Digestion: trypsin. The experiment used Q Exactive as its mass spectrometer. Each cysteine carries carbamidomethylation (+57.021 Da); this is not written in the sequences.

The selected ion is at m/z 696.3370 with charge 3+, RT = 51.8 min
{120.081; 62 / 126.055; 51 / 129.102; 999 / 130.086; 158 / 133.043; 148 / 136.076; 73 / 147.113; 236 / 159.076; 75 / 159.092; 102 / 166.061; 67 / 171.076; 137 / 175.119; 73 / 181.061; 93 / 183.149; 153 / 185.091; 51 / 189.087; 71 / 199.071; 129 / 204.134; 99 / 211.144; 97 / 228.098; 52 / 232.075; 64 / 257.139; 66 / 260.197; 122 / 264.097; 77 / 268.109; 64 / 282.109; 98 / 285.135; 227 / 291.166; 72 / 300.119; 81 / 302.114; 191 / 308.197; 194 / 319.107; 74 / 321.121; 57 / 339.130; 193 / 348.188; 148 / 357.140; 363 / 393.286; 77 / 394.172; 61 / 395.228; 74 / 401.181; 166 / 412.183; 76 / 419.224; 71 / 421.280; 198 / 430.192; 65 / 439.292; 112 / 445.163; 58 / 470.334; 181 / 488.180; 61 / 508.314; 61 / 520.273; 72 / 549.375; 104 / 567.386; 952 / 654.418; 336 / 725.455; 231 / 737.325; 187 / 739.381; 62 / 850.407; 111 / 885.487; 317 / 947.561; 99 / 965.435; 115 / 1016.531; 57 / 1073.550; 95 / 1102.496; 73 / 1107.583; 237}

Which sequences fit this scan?
1) KVWDVVEEHDIGCTAGSGK: 99%

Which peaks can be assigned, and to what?
129.102 -> y1-18, 147.113 -> y1, 737.325 -> y8, 130.086 -> y1-17, 348.188 -> y4, 133.043 -> imm(C(cam)), 965.435 -> y10, 850.407 -> y9, 159.092 -> imm(W), 204.134 -> y2, 211.144 -> b2-17, 1102.496 -> y11, 291.166 -> y3, 520.273 -> y6, 419.224 -> y5